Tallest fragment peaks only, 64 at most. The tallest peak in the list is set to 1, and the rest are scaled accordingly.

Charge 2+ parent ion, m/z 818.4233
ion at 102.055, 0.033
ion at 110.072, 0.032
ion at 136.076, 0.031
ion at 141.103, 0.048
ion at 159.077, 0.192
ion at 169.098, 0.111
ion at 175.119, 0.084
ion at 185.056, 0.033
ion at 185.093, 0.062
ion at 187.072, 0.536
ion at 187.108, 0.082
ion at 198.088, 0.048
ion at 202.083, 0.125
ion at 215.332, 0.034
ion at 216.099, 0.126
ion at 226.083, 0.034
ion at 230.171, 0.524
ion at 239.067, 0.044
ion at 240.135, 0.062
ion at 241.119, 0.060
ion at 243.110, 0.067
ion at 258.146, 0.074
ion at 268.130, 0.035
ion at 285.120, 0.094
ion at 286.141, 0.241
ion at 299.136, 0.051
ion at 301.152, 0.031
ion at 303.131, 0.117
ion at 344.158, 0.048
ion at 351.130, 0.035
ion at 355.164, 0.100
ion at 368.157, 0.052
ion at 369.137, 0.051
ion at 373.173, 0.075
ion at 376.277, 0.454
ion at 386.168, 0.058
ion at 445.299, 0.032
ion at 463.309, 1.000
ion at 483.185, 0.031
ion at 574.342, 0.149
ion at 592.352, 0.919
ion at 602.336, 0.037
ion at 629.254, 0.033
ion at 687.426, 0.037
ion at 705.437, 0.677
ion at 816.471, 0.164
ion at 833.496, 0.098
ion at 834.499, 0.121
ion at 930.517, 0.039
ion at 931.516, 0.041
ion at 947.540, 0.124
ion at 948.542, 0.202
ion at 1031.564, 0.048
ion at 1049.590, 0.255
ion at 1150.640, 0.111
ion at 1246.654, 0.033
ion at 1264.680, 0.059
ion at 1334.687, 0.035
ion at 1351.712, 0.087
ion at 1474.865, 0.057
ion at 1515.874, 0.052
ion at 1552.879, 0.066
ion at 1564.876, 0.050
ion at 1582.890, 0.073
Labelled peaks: y1 (376.277); y2 (463.309); y3 (592.352); y4 (705.437); y5 (833.496); y6 (947.540); b2 (187.072); b3 (286.141); b4 (373.173); y2-18 (445.299); y3-18 (574.342); y4-18 (687.426); y5-17 (816.471); y6-17 (930.517); y7-17 (1031.564); y9-17 (1246.654); b3-18 (268.130); b4-18 (355.164); a2 (159.077); a3 (258.146); int VS-18 (169.098); int VS (187.108); int NT-18 (198.088); int SN (202.083); int NT (216.099); int NQ (243.110); int SNT-18 (285.120); int VSN (301.152); int SNT (303.131); int TNQ (344.158); imm E (102.055); tag ion (230.171); y6-17 iso1 (931.516)
Possible peptides:
#1 DAVSNTTNQLESK[+229.1629] - 99%
Explained intensity: 76% | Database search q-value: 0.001 | Source protein: Kinectin (KTN1, Q86UP2) | Organism: Homo sapiens | Order not fixed by the main ion series: D1-A2, N5-T7

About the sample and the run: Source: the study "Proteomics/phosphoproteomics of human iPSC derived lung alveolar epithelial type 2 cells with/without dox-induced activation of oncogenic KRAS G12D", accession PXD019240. Source organism: Homo sapiens. Protein digestion was performed with trypsin. Acquisition was done on Q Exactive HF-X. Charge deconvolution was applied to those fragments whose charge was readable.